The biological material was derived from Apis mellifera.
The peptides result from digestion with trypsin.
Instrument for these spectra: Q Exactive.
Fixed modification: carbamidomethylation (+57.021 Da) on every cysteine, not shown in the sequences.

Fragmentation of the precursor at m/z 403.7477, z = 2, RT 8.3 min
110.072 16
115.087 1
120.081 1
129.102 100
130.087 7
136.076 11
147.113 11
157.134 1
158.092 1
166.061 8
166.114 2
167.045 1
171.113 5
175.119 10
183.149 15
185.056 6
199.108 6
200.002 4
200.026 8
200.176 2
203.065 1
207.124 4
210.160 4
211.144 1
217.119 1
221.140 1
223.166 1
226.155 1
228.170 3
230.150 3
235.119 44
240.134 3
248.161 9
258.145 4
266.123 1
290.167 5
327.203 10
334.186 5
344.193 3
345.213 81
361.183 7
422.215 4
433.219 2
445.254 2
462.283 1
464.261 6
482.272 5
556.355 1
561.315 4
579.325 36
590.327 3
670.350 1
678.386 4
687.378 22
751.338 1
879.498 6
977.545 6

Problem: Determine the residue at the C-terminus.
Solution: Lysine, written K.

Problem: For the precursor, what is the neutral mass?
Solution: Applying (m/z − 1.00728) × 2 yields 805.481 Da.

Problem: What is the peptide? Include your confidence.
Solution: KVPHPTK
Match probability: 99%

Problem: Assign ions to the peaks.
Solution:
  147.113 y1
  248.161 y2
  345.213 y3
  482.272 y4
  579.325 y5
  290.167 y5²⁺
  228.170 b2
  462.283 b4
  129.102 y1-H2O
  130.087 y1-NH3
  230.150 y2-H2O
  327.203 y3-H2O
  464.261 y4-H2O
  561.315 y5-H2O
  210.160 b2-H2O
  211.144 b2-NH3
  445.254 b4-NH3
  200.176 a2
  171.113 internal PT-CO
  199.108 internal PT
  207.124 internal PH-CO
  235.119 internal PH
  334.186 internal VPH
  433.219 internal PHPT
  110.072 imm. H